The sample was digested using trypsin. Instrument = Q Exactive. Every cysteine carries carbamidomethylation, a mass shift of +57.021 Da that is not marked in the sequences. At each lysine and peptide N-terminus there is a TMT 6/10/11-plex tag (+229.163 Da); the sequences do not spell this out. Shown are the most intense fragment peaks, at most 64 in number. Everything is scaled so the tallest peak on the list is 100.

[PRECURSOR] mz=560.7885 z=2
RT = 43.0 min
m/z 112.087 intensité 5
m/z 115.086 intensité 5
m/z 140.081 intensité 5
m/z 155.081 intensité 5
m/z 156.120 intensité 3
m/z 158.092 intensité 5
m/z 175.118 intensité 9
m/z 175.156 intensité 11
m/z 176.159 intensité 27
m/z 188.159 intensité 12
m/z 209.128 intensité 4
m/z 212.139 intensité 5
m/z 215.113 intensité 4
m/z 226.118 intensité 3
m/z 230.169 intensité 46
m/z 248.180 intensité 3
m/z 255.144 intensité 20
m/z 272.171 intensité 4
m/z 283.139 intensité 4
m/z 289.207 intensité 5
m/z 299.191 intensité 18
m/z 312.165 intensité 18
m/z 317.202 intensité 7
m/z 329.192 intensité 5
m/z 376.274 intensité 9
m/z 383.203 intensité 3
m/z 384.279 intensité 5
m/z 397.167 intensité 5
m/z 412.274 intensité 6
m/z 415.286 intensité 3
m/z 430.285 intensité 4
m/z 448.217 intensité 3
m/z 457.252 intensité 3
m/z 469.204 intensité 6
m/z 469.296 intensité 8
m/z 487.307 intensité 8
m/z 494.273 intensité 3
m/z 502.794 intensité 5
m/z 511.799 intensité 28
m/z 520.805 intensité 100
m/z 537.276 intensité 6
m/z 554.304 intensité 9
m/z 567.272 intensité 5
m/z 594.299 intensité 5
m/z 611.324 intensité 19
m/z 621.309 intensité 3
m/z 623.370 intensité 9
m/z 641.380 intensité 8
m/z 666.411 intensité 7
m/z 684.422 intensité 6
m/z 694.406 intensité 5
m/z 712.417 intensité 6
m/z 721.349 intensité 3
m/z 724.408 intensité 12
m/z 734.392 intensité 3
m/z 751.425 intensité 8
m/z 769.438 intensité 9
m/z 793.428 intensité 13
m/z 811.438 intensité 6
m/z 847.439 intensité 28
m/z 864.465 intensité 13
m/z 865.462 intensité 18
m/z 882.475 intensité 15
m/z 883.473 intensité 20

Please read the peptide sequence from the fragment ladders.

The precursor sits at m/z 560.7885 with charge 2+, so the neutral mass is 1119.562 Da.

y series, reading in from the C-terminus, initial value water plus a proton (19.018):
y1 175.118: +156.100 = R
y2 272.171: +97.053 = P
y3 329.192: +57.021 = G
y? 457.252: +128.060 = maybe Q, or A + G; order not shown
y? 554.304: +97.052 = P
y? 611.324: +57.020 = G
y? 724.408: +113.084 = L/I
Whole peptide (MH+) minus the last y ion: 396.16 = S(+79.97) with the terminal +229.16

Reading the b ions from the N-terminus, with a proton (1.007) as the start:
b1 397.167: +396.160 = S(+79.97) with the terminal +229.16
b3 567.272: +170.105 = maybe A + V, or G + L/I; order not shown
b5 721.349: +154.077 = maybe G + P; order not shown

b 721.349 plus y 457.252 differs from the neutral mass plus two protons by 57.02 = G
b 721.349 plus y 329.192 differs from the neutral mass plus two protons by 71.04 = A

This spectrum was matched to S[Phospho]LGPGAGPR, which has a computed mass of 1119.564 Da. Note that the steps do not separate L from I.

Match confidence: firm, 99%
Labelled peaks:
| m/z | ion |
|---|---|
| 175.118 | y1 |
| 272.171 | y2 |
| 329.192 | y3 |
| 457.252 | y5 |
| 554.304 | y6 |
| 611.324 | y7 |
| 724.408 | y8 |
| 397.167 | b1 |
| 567.272 | b3 |
| 721.349 | b5 |
| 158.092 | y1-NH3 |
| 255.144 | y2-NH3 |
| 312.165 | y3-NH3 |
| 383.203 | y4-NH3 |
| 537.276 | y6-NH3 |
| 594.299 | y7-NH3 |
| 412.274 | b2-H3PO4 |
| 469.296 | b3-H3PO4 |
| 623.370 | b5-H3PO4 |
| 694.406 | b6-H3PO4 |
| 751.425 | b7-H3PO4 |
| 511.799 | parent-H3PO4 2+ |
| 226.118 | int(PGA) |
| 283.139 | int(GPGA) |
| 112.087 | immonium R-NH3 |
| 230.169 | intact tag |